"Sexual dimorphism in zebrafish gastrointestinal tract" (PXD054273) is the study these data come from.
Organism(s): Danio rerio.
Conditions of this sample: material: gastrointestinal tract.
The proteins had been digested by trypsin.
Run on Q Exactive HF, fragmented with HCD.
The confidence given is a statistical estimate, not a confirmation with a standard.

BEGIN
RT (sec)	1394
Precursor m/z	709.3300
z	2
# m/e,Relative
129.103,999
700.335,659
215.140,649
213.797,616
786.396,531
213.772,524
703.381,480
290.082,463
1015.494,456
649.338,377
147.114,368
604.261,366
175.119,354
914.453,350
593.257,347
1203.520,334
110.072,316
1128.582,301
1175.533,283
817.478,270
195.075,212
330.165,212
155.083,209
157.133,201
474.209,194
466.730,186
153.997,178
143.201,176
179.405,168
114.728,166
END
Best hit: EC(+57.02)LTQHYRDPV
Assignment confidence: 99%
Modified residues: carbamidomethylation on C2
Elemental formula: C60H92N18O20S
Precursor mass error: -0.1 ppm
Cleavages seen: 7 of 10
Protein match: COX assembly mitochondrial protein (cmc1, A0A2R8Q586)
Residues: 63-73
Protein's organism: Danio rerio
Observed mass: 1416.645 Da
Specificity: one end was not made by the enzyme
Order not shown by the fragments: E1-C2, Y7-R8, P10-V11
Fragment ions: {"215.140": "y2 +PV", "330.165": "y3 +D", "649.338": "y5 +YR", "786.396": "y6 +H", "914.453": "y7 +Q", "1015.494": "y8 +T", "1128.582": "y9 +L", "290.082": "b2 +EC(+57.02)", "1203.520": "b9", "593.257": "b9-H2O++", "1175.533": "a9", "700.335": "precursor-H2O++", "110.072": "imm H"}